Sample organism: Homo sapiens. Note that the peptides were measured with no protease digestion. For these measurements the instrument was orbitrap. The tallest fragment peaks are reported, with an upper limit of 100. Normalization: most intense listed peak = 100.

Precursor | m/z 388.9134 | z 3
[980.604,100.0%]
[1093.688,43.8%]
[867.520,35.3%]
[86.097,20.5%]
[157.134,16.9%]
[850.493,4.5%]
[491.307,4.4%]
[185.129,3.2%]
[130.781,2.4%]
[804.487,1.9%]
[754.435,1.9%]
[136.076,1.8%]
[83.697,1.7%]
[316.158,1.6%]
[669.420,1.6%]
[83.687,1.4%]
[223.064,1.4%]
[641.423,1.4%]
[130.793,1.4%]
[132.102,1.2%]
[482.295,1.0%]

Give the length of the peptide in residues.
The peptide is 9 residues long.

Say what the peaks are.
- y1, 132.102
- y6, 867.520
- y7, 980.604
- y8, 1093.688
- b2, 185.129
- y6-NH3, 850.493
- y7-NH3++, 482.295
- a2, 157.134
- imm. L/I, 86.097
- imm. Y, 136.076

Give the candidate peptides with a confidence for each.
ALIFRRIYL
ID confidence: 0.99
Could also be: none found

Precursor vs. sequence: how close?
Theoretical m/z 388.9132; mass error +0.4 ppm.

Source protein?
Ubiquitin-conjugating enzyme E2 J1 (UBE2J1, Q9Y385), residues 300 to 308.

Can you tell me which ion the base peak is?
The peak at m/z 980.604 comes from y7, that is, the last 7 residues (IFRRIYL), charge 1+.

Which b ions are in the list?
b2.